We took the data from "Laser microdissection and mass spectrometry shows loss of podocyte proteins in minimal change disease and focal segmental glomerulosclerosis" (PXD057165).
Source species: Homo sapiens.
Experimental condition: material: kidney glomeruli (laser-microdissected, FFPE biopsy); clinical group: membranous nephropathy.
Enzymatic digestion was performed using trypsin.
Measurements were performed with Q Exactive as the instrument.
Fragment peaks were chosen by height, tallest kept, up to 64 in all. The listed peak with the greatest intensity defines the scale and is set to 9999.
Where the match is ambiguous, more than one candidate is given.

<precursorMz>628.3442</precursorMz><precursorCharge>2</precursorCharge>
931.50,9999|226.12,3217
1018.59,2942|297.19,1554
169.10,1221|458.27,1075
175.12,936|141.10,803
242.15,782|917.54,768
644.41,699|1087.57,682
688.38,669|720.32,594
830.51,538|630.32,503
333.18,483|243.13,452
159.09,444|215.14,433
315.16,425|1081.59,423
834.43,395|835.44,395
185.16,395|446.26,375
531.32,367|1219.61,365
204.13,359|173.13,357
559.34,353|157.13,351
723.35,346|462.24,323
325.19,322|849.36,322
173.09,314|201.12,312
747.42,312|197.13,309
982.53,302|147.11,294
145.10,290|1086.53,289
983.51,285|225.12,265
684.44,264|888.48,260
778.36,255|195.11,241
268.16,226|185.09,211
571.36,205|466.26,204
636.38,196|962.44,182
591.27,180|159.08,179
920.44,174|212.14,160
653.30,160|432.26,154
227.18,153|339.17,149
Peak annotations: a(2) = 141.10 | internal AT-28 = 145.10 | internal SA = 159.08 | immonium W = 159.09 | b(2) = 169.10 | internal AT = 173.09 | y(1) = 175.12 | internal PS = 185.09 | internal VP = 197.13 | internal TI = 215.14 | b(3) = 226.12 | a(4) = 297.19 | b(4) = 325.19 | y(6) = 747.42 | y(8) = 931.50
Peptide call: [+26.0157]-AAGVPSATITWR
Assignment confidence: highly likely, 85%
Modifications: an acetaldehyde adduct on the N-terminus; Error: +1.4 ppm; Explained intensity: 50%; Protein match: Basement membrane-specific heparan sulfate proteoglycan core protein (HSPG2, P98160); Position in protein: 1979-1990; Taxon: Homo sapiens; Precursor neutral mass: 1254.674 Da